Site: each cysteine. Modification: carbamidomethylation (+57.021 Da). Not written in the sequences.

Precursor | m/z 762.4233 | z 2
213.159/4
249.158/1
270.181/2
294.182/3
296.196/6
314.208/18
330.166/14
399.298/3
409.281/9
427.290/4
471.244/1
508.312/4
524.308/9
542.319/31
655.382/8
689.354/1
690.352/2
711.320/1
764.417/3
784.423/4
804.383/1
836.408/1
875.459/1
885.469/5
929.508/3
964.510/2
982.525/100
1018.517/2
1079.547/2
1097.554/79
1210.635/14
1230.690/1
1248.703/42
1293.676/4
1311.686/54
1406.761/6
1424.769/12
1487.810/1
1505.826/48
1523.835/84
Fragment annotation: 294.182 = y2, 508.312 = y3, 655.382 = y4, 784.423 = y5, 885.469 = y6, 982.525 = y7, 1097.554 = y8, 1210.635 = y9, 1311.686 = y10, 1424.769 = y11, 213.159 = b2, 314.208 = b3, 427.290 = b4, 542.319 = b5, 964.510 = y7-H2O, 1079.547 = y8-H2O, 1293.676 = y10-H2O, 1406.761 = y11-H2O, 296.196 = b3-H2O, 409.281 = b4-H2O, 524.308 = b5-H2O, 399.298 = a4, 1523.835 = parent, 330.166 = int TID, 689.354 = int PTEFK(hib)
Plausible peptides: {"VLTIDPTEFK(hib)FK": "probable"}
PTMs: hydroxyisobutyrylation on K10; Formula: C73H114N14O21; Calculated mass: 1522.8283 Da; Error: +2.5 ppm; Matched intensity: 81%; Cleavages seen: 10 of 11; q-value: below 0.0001; From protein: Coatomer subunit alpha (Copa, Q8CIE6); Protein positions: 589-600; Precursor neutral mass: 1522.832 Da

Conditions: The biological source of the sample is Mus musculus. Experimental condition: material: kidney. For digestion, trypsin was used. Spectrometer: timsTOF Pro. Fragment m/z values are singly charged equivalents where a charge could be assigned, and as recorded otherwise.